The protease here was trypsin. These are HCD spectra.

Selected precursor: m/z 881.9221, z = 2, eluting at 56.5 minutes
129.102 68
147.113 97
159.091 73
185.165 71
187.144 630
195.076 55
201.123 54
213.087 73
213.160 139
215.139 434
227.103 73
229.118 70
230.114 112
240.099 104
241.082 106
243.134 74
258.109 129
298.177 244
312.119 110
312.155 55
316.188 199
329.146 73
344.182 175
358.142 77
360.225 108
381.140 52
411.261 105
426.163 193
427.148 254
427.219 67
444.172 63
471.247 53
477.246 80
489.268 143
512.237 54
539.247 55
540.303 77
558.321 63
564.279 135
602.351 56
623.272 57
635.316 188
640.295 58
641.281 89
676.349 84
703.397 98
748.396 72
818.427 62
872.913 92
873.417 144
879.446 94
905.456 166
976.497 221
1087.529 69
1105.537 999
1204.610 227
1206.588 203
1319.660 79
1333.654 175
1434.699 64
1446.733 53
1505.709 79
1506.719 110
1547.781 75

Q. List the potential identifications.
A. QEADLTPEMIASGSWK (prob. 99%)

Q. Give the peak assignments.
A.
ion	m/z
y1 +K	147.113
y4 +GSW	477.246
y5 +S	564.279
y6 +A	635.316
y7 +I	748.396
y8 +M	879.446
y10 +PE	1105.537
y11 +T	1206.588
y12 +L	1319.660
y13 +D	1434.699
b2 +QE	258.109
b3 +A	329.146
b4 +D	444.172
y1-H2O	129.102
y10-H2O	1087.529
b2-H2O	240.099
b2-NH3	241.082
b3-NH3	312.119
b4-H2O	426.163
b4-NH3	427.148
b5-H2O	539.247
b6-H2O	640.295
b6-NH3	641.281
a2	230.114
p-H2O 2+	872.913
p-NH3 2+	873.417
internal-DL-CO	201.123
internal-PE	227.103
internal-DL	229.118
internal-PEM	358.142
internal-DLTP	427.219
imm(W)	159.091
Further peaks fit a co-eluting peptide: TITLEVEASDTIENVK/2 at m/z 881.46, with b2 215.139, b3 316.188, y3 360.225, y4 489.268, y5 602.351, y6 703.397, y7 818.427, y8 905.456, y9 976.497, y11 1204.610, y12 1333.654, y13 1446.733, y14 1547.781